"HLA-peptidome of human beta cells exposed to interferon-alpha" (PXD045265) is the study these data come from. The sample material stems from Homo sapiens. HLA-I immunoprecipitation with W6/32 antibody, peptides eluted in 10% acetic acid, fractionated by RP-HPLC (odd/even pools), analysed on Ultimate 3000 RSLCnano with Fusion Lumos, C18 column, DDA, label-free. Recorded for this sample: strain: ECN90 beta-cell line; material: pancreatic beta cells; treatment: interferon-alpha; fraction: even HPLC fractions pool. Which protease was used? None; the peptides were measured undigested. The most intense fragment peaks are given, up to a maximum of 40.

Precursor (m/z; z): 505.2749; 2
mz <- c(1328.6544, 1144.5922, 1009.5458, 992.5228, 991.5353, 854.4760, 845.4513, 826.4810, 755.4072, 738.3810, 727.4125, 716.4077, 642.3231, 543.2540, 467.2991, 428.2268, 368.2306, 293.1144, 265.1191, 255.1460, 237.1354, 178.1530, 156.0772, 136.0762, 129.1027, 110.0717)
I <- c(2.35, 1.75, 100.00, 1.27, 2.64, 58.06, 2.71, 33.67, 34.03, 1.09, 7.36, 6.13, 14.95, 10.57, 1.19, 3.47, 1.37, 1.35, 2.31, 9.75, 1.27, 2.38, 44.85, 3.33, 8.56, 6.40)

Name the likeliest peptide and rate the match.
RVGDDVLVH
Confidence in the match: 99%

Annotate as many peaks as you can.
{"156.08": "y1", "255.15": "y2", "368.23": "y3", "467.30": "y4", "428.23": "b4", "543.25": "b5", "642.32": "b6", "755.41": "b7", "854.48": "b8", "237.14": "y2-H2O", "738.38": "b7-NH3", "727.41": "a7", "826.48": "a8", "1009.55": "prec", "110.07": "H immonium"}

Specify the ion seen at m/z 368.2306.
m/z 368.2306 corresponds to y3, i.e. the last 3 residues (LVH), charge 1+.